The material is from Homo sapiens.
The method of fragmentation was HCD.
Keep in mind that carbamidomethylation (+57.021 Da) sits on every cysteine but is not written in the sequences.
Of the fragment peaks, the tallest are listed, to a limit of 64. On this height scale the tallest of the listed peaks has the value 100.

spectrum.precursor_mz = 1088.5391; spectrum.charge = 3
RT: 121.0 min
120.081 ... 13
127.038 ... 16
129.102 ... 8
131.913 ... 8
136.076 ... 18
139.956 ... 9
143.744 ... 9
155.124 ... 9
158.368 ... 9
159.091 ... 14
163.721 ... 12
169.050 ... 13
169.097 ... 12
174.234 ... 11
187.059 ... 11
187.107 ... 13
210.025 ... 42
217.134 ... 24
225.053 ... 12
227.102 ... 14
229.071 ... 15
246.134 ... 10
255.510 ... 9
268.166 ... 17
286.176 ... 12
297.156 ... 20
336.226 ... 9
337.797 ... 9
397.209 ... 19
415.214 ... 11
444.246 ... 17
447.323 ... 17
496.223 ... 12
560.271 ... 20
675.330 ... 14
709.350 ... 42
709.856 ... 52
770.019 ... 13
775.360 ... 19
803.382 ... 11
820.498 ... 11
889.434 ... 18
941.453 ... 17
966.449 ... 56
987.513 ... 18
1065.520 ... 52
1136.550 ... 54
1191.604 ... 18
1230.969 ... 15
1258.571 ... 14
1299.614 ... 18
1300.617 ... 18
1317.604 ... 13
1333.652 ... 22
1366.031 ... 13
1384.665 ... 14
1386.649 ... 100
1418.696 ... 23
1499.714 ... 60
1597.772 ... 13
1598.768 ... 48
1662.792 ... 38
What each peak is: y1-H2O (129.102); imm Y (136.076); internal VSV-H2O (268.166); internal VSV (286.176); internal SVLD (415.214); y10-NH3^2+ (560.271); y6 (675.330); y7 (803.382); y8 (966.449); y9 (1065.520); y10 (1136.550); y11 (1299.614); y11 isotope (1300.617); y12 (1386.649); y13 (1499.714); y14 (1662.792)
Hits:
1) DEGEISTIDKVSVLDYLSYAVYQQGDLDK (very likely)
Modifications: none
Formula: C144H223N33O53
Monoisotopic mass: 3262.5769 Da
Intensity explained: 40%
Species: Homo sapiens
Precursor neutral mass: 3262.595 Da